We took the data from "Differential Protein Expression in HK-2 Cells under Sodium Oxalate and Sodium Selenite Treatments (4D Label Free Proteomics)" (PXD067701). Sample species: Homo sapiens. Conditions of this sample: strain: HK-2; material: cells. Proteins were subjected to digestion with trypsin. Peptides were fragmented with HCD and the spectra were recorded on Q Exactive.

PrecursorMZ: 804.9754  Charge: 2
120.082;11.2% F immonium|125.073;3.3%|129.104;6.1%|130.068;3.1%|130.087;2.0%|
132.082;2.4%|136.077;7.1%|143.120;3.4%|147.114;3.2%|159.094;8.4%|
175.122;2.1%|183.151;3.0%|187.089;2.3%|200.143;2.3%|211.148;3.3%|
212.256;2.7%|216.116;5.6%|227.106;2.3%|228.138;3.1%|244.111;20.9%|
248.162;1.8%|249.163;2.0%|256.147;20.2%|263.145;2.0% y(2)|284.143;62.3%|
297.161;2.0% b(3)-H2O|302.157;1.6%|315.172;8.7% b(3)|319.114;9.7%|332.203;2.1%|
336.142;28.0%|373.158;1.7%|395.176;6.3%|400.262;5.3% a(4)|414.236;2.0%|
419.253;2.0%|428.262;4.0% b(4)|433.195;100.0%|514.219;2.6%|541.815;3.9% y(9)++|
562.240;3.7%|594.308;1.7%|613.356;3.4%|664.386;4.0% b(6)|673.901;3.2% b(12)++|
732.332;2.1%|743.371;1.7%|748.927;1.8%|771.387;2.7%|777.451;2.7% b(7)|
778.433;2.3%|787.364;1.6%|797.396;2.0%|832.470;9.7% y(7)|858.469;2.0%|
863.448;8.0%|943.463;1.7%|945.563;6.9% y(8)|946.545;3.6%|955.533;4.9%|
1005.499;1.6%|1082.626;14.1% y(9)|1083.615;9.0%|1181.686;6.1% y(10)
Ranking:
- ISNIVHISNLVRPF (prob. 85%)
- something unlisted (prob. 15%)
Calculated mass: 1607.9148 Da; Error: +13.3 ppm; Bonds covered: 6 of 13; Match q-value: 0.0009; Residues the ladder does not order: I1-N3, S8-R12, P13-F14